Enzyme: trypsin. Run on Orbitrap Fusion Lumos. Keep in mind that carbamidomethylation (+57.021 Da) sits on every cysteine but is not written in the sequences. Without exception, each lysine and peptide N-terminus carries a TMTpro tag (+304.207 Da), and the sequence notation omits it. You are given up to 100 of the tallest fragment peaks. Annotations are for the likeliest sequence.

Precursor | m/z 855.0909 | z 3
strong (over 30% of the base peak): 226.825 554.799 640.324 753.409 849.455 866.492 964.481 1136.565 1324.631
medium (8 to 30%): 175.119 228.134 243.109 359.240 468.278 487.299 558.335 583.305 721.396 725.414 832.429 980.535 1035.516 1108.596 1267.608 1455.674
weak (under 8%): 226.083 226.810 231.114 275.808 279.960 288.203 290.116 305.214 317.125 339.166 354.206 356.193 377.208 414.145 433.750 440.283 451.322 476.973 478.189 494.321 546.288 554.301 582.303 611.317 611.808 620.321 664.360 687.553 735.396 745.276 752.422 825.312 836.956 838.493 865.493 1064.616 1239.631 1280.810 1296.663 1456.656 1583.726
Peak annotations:
- y1 +R, 175.12
- y2 +L, 288.20
- y3 +A, 359.24
- y4 +Q, 487.30
- y5 +A, 558.34
- y6 +Y, 721.40
- y7 +Q, 849.46
- y8 +D, 964.48
- y9 +A, 1035.52
- y10 +T, 1136.57
- y11 +M, 1267.61
- y12 +G, 1324.63
- y13 +M, 1455.67
- y14 +Q, 1583.73
- b1 +Y, 468.28
- b2 +N(deam), 583.31
- b3 +G, 640.32
- b4 +I, 753.41
- b5 +L, 866.49
- b6 +N, 980.54
- b7 +Q, 1108.60
- b8 +M, 1239.63
- b9 +G, 1296.66
- y7-NH3, 832.43
- b4-H2O, 735.40
- a1, 440.28
- a4, 725.41
- a5, 838.49
- int LN, 228.13
- int NQ, 243.11
- int GMT, 290.12
- int QMG, 317.13
- int LNQ, 356.19
- int ADQY, 478.19
- intact tag, 305.21
Peptide: YN(deam)GILNQMGMTADQYAQALR
Estimated probability: 0.99
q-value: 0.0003; Order not shown by the fragments: none